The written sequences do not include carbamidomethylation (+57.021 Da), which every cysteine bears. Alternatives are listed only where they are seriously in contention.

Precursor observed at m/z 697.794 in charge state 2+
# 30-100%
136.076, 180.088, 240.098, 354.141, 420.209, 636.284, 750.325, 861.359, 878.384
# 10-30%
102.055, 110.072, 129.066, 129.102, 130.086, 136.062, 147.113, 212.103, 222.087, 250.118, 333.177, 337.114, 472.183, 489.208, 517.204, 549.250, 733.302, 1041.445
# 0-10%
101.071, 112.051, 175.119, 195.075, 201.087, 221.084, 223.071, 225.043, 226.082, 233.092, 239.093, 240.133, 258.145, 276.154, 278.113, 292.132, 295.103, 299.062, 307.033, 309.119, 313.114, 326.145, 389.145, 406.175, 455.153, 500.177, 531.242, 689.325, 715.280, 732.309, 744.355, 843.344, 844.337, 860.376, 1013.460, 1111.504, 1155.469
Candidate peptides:
1. [Gln->pyro-Glu]-QQNYQNSESGEK (0.99)
Elemental formula: C56H83N17O25; Theoretical neutral mass: 1393.5746 Da; Bonds covered: 10 of 11; Source protein: Y-box-binding protein 1 (YBX1, P67809); Protein's organism: Homo sapiens; Precursor neutral mass: 1393.573 Da; Order not fixed by the main ion series: Q1-Q2
Peaks accounted for: 147.11 is y1, 276.15 is y2, 333.18 is y3, 420.21 is y4, 549.25 is y5, 636.28 is y6, 750.33 is y7, 878.38 is y8, 1041.45 is y9, 240.10 is b2, 354.14 is b3, 517.20 is b4, 129.10 is y1-H2O, 130.09 is y1-NH3, 258.15 is y2-H2O, 531.24 is y5-H2O, 732.31 is y7-H2O, 733.30 is y7-NH3, 860.38 is y8-H2O, 861.36 is y8-NH3, 222.09 is b2-H2O, 223.07 is b2-NH3, 337.11 is b3-NH3, 500.18 is b4-NH3, 212.10 is a2, 326.15 is a3, 489.21 is a4, 250.12 is int. NY-CO, 278.11 is int. NY, 292.13 is int. YQ, 406.18 is int. QNY, 101.07 is immonium Q, 102.06 is immonium E, 136.08 is immonium Y

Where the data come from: The sample comes from Homo sapiens. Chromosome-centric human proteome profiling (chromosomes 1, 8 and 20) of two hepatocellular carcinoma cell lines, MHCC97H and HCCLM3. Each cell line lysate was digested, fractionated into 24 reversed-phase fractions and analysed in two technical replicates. Recorded for this sample: run type: fraction series; strain: HCCLM3; material: cells; health: hepatocellular carcinoma; method: Q Exactive, data-dependent LC-MS/MS. Fragmentation | HCD.